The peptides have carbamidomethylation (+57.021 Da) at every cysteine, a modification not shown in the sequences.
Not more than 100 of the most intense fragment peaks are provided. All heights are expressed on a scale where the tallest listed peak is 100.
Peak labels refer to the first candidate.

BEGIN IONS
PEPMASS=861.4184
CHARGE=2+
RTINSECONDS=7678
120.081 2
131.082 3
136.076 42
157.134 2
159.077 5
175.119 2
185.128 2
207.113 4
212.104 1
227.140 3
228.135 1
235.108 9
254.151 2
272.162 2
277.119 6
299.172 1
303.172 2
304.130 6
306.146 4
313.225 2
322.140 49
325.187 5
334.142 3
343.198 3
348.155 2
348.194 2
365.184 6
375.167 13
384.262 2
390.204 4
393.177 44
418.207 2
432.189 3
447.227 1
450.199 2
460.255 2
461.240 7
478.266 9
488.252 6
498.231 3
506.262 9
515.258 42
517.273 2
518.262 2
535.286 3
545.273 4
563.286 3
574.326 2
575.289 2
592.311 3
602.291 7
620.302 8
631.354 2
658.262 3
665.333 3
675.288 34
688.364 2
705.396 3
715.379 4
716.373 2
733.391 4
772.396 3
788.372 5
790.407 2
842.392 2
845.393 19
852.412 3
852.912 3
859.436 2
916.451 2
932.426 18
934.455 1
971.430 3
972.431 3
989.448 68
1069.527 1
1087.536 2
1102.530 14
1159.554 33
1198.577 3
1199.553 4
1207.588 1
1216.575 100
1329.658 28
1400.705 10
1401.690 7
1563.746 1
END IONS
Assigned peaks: y3 = 418.207, y4 = 515.258, y5 = 675.288, y6 = 788.372, y7 = 845.393, y8 = 932.426, y9 = 989.448, y10 = 1102.530, y11 = 1159.554, y12 = 1216.575, y13 = 1329.658, y13^2 = 665.333, y14 = 1400.705, y15 = 1563.746, b2 = 159.077, b3 = 322.140, b4 = 393.177, b5 = 506.262, b6 = 563.286, b7 = 620.302, b8 = 733.391, b9 = 790.407, b11 = 934.455, b13 = 1207.588, y4-17 = 498.231, y5-17 = 658.262, y9-18 = 971.430, y12-17 = 1199.553, b3-18 = 304.130, b4-18 = 375.167, b5-18 = 488.252, b6-18 = 545.273, b7-18 = 602.291, b8-18 = 715.379, b9-18 = 772.396, b10-18 = 859.436, b11-18 = 916.451, a2 = 131.082, a4 = 365.184, a5 = 478.266, a6 = 535.286, a7 = 592.311, a8 = 705.396, precursor-18^2 = 852.412, precursor-17^2 = 852.912, internal AL-28 = 157.134, internal AL = 185.128, internal AY-28 = 207.113, internal PN = 212.104, internal LGG = 228.135, internal AY = 235.108, internal ALGG = 299.172, internal AYA = 306.146, internal YAL = 348.194, imm(Y) = 136.076
Matches:
1. SAYALGGLGSGICPNRE - secure, 99%
PTMs: only the fixed ones
Chemical formula: C72H116N22O25S
Monoisotopic mass: 1720.8203 Da
Error: +1.1 ppm
Protein: Carbamoyl-phosphate synthase [ammonia], mitochondrial (CPS1, P31327)
Position in protein: 588-604
Species: Homo sapiens

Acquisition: The sample under study is from Homo sapiens. Recorded for this sample: method: Q Exactive, LC-MS/MS. Fragmentation = HCD.